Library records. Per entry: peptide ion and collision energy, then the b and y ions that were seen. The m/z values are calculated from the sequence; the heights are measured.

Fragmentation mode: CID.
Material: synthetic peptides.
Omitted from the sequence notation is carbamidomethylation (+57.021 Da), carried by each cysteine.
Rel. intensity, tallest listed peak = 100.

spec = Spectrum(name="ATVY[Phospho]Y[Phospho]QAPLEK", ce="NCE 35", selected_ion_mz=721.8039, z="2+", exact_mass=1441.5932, msms=[
    (272.16, 2, "b3"),
    (276.16, 4, "y2"),
    (343.20, 3, "y6 2+"),
    (389.24, 8, "y3"),
    (486.29, 63, "y4"),
    (515.19, 6, "b4"),
    (557.33, 26, "y5"),
    (586.23, 9, "y8 2+"),
    (635.76, 100, "y9 2+"),
    (685.39, 10, "y6"),
    (686.29, 41, "y10 2+"),
    (758.22, 5, "b5"),
    (886.28, 9, "b6"),
    (928.42, 18, "y7"),
    (957.32, 25, "b7"),
    (1167.45, 4, "b9"),
    (1171.45, 39, "y8"),
    (1270.52, 4, "y9"),
    (1296.49, 14, "b10")
])

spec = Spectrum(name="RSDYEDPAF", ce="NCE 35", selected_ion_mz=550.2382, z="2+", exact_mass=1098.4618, msms=[
    (166.09, 15, "y1"),
    (237.12, 3, "y2"),
    (334.18, 36, "y3"),
    (383.65, 1, "b6 2+"),
    (432.18, 39, "b7 2+"),
    (449.20, 13, "y4"),
    (467.70, 59, "b8 2+"),
    (522.23, 6, "b4"),
    (578.25, 2, "y5"),
    (651.27, 15, "b5"),
    (741.31, 2, "y6"),
    (766.30, 58, "b6"),
    (863.35, 5, "b7"),
    (934.39, 100, "b8")
])

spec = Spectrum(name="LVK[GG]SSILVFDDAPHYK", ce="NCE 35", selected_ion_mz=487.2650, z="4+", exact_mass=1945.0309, msms=[
    (147.11, 1, "y1"),
    (213.16, 12, "b2"),
    (228.15, 1, "b3 2+"),
    (308.17, 6, "y5 2+"),
    (310.18, 2, "y2"),
    (315.18, 2, "b5 2+"),
    (331.49, 4, "y8 3+"),
    (364.51, 27, "y9 3+"),
    (365.68, 6, "y6 2+"),
    (371.73, 18, "b6 2+"),
    (402.20, 62, "y10 3+"),
    (423.19, 18, "y7 2+"),
    (428.27, 26, "b7 2+"),
    (439.90, 8, "y11 3+"),
    (447.24, 1, "y3"),
    (455.30, 5, "b3"),
    (477.80, 24, "b8 2+"),
    (496.73, 64, "y8 2+"),
    (497.92, 34, "y13 3+"),
    (542.33, 2, "b4"),
    (544.29, 10, "y4"),
    (546.26, 96, "y9 2+"),
    (551.34, 28, "b9 2+"),
    (578.63, 38, "y14 3+"),
    (600.65, 4, "b15 3+"),
    (602.80, 100, "y10 2+"),
    (608.85, 3, "b10 2+"),
    (611.66, 10, "y15 3+"),
    (615.32, 4, "y5"),
    (629.36, 6, "b5"),
    (659.35, 8, "y11 2+"),
    (666.36, 5, "b11 2+"),
    (702.86, 1, "y12 2+"),
    (730.35, 7, "y6"),
    (742.45, 37, "b6"),
    (750.41, 3, "b13 2+"),
    (845.38, 4, "y7"),
    (855.53, 12, "b7"),
    (992.45, 2, "y8")
])

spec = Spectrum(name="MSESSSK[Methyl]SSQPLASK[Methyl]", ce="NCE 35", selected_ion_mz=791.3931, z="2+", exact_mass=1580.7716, msms=[
    (248.16, 7, "y2"),
    (319.20, 10, "y3"),
    (372.72, 1, "y7 2+"),
    (432.28, 5, "y4"),
    (435.15, 2, "b4"),
    (487.29, 6, "y9 2+"),
    (522.19, 4, "b5"),
    (529.33, 41, "y5"),
    (530.80, 10, "y10 2+"),
    (574.32, 9, "y11 2+"),
    (609.22, 12, "b6"),
    (617.84, 100, "y12 2+"),
    (632.30, 2, "b12 2+"),
    (657.39, 4, "y6"),
    (667.82, 1, "b13 2+"),
    (682.36, 18, "y13 2+"),
    (711.33, 4, "b14 2+"),
    (725.87, 17, "y14 2+"),
    (744.43, 22, "y7"),
    (751.33, 8, "b7"),
    (831.46, 52, "y8"),
    (838.36, 11, "b8"),
    (925.39, 3, "b9"),
    (973.57, 12, "y9"),
    (1053.45, 34, "b10"),
    (1060.60, 12, "y10"),
    (1147.63, 6, "y11"),
    (1150.50, 1, "b11"),
    (1234.66, 4, "y12"),
    (1263.59, 9, "b12"),
    (1334.63, 14, "b13"),
    (1363.71, 2, "y13"),
    (1421.66, 7, "b14"),
    (1450.74, 1, "y14")
])

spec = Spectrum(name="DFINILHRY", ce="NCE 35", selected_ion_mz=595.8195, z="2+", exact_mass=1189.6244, msms=[
    (182.08, 9, "y1"),
    (263.10, 21, "b2"),
    (294.67, 3, "y4 2+"),
    (338.18, 22, "y2"),
    (351.21, 1, "y5 2+"),
    (376.19, 10, "b3"),
    (408.23, 12, "y6 2+"),
    (427.23, 4, "b7 2+"),
    (464.77, 33, "y7 2+"),
    (475.24, 45, "y3"),
    (490.23, 19, "b4"),
    (505.28, 100, "b8 2+"),
    (538.31, 31, "y8 2+"),
    (588.33, 60, "y4"),
    (603.31, 8, "b5"),
    (701.41, 18, "y5"),
    (716.40, 6, "b6"),
    (815.45, 43, "y6"),
    (853.46, 15, "b7"),
    (928.54, 9, "y7"),
    (1009.56, 17, "b8")
])

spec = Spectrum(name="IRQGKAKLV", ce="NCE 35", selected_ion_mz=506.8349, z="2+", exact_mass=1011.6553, msms=[
    (231.17, 5, "y2"),
    (270.19, 5, "b2"),
    (359.27, 5, "y3"),
    (391.75, 71, "b7 2+"),
    (398.25, 1, "b3"),
    (430.30, 5, "y4"),
    (448.30, 100, "b8 2+"),
    (455.27, 2, "b4"),
    (583.37, 13, "b5"),
    (654.40, 11, "b6"),
    (743.48, 2, "y7"),
    (782.50, 12, "b7")
])